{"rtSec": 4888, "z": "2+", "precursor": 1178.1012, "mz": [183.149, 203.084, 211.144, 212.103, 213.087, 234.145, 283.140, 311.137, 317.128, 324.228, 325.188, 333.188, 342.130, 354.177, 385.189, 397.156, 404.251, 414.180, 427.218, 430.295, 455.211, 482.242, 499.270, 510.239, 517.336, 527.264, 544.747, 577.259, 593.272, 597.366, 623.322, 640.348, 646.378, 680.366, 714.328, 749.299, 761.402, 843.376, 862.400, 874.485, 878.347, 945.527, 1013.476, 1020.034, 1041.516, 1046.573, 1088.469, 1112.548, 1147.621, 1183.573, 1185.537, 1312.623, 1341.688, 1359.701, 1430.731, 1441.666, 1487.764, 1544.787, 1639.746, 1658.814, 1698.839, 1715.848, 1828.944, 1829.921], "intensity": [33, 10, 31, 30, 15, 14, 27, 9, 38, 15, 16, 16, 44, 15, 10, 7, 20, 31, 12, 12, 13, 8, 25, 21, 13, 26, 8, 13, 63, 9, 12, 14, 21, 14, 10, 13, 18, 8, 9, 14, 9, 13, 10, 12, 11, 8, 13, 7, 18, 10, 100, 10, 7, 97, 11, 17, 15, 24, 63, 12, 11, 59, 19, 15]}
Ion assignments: 234.145 = y2+, 404.251 = y4+, 517.336 = y5+, 646.378 = y6+, 761.402 = y7+, 874.485 = y8+, 945.527 = y9+, 1046.573 = y10+, 1147.621 = y11+, 1359.701 = y13+, 1430.731 = y14+, 1487.764 = y15+, 1544.787 = y16+, 1658.814 = y17+, 1715.848 = y18+, 1828.944 = y19+, 1020.034 = y21++, 203.084 = b2+, 317.128 = b3+, 414.180 = b4+, 527.264 = b5+, 640.348 = b6+, 1341.688 = y13-H2O+, 397.156 = b4-NH3+, 510.239 = b5-NH3+, 623.322 = b6-NH3+, 499.270 = a5+, 183.149 = internal PI-CO, 211.144 = internal PI, 212.103 = internal NP, 213.087 = internal PD, 283.140 = internal ANP, 324.228 = internal PII, 325.188 = internal NPI
Sequence: MANPIIGNGGAPDTTALDELGLSK
Confidence in the match: 99%
Mods: none
Chemical formula: C100H167N27O36S
Monoisotopic mass: 2354.1788 Da
Error: +3.8 ppm
Cleavages seen: 19 of 23

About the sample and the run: Species: Homo sapiens. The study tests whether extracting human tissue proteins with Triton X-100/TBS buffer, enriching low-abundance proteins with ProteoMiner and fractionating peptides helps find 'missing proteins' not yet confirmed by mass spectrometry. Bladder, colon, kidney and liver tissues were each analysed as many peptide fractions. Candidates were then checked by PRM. Peptides were fragmented with HCD.